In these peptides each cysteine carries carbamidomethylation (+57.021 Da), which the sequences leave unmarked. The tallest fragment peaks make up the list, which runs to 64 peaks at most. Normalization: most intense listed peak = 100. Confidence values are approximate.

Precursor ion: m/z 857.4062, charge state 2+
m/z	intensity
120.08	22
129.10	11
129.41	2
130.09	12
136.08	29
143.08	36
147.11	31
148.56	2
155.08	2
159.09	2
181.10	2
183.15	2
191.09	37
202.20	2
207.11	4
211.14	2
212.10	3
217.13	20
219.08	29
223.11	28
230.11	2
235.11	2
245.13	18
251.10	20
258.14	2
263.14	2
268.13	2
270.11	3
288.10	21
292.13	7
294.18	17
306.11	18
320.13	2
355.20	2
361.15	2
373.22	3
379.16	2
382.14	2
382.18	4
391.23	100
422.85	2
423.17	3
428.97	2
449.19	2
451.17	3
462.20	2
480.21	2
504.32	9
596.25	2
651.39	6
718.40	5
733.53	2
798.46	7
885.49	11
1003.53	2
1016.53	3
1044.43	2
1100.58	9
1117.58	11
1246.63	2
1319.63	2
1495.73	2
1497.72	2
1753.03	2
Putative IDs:
1. SMSYQTMSFFIPFK | 99%
Modified residues: none; Chemical formula: C81H116N16O21S2; Theoretical neutral mass: 1712.7942 Da; Intensity explained: 83%; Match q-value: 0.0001
Fragment annotation:
147.11,y1
294.18,y2
391.23,y3
504.32,y4
651.39,y5
798.46,y6
885.49,y7
1016.53,y8
1117.58,y9
1495.73,y12
219.08,b2
306.11,b3
129.10,y1-18
130.09,y1-17
373.22,y3-18
288.10,b3-18
451.17,b4-18
191.09,a2
183.15,int(IP-28)
207.11,int(SF-28)
211.14,int(IP)
212.10,int(QT-18)
217.13,int(PF-28)
223.11,int(SY-28)
230.11,int(QT)
235.11,int(SF)
245.13,int(PF)
251.10,int(SY)
292.13,int(YQ)
320.13,int(TMS)
361.15,int(QTM)
379.16,int(SYQ)
382.14,int(MSY)
382.18,int(SFF)
480.21,int(SYQT)
120.08,Imm-F
136.08,Imm-Y

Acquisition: Peptides were produced with trypsin as the protease. Analysis was carried out on Q Exactive.